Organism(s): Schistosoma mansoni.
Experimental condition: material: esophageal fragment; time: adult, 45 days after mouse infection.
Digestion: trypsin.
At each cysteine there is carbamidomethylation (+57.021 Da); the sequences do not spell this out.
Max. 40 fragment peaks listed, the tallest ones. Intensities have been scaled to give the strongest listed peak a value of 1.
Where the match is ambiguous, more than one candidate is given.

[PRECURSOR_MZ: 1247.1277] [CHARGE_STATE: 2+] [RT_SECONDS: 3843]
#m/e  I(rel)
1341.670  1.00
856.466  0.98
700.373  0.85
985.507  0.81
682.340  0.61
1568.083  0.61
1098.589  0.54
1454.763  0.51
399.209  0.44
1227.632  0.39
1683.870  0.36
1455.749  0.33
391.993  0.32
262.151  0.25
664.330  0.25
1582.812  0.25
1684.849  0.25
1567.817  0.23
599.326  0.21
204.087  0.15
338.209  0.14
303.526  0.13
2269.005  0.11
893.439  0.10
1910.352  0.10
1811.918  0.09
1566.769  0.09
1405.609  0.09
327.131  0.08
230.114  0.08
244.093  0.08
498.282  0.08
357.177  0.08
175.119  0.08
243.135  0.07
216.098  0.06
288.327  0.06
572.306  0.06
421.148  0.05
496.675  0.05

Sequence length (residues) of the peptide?
The peptide is 22 residues long.

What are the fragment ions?
175.119 -> y1 +R | 262.151 -> y2 +S | 399.209 -> y3 +H | 498.282 -> y4 +V | 599.326 -> y5 +T | 700.373 -> y6 +T | 856.466 -> y8 +GV | 985.507 -> y9 +E | 1098.589 -> y10 +I | 1227.632 -> y11 +E | 1341.670 -> y12 +N | 1454.763 -> y13 +L | 1582.812 -> y14 +Q | 1683.870 -> y15 +T | 1811.918 -> y16 +Q | 338.209 -> b3 +[Gln->pyro-Glu]-QII | 682.340 -> b6 +ENT | 664.330 -> b6-H2O | 893.439 -> b8-H2O | 216.098 -> int NT | 230.114 -> int TQ | 243.135 -> int IE | 244.093 -> int EN | 357.177 -> int IEN

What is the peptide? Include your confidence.
[Gln->pyro-Glu]-QIIENTQTQLNEIEGVTTVHSR
Reliability: 99%

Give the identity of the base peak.
You are looking at y12 at m/z 1341.670, which corresponds to the last 12 residues (NEIEGVTTVHSR), charge 1+.

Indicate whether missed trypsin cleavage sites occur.
None.

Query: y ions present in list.
y1, y2, y3, y4, y5, y6, y8, y9, y10, y11, y12, y13, y14, y15 and y16.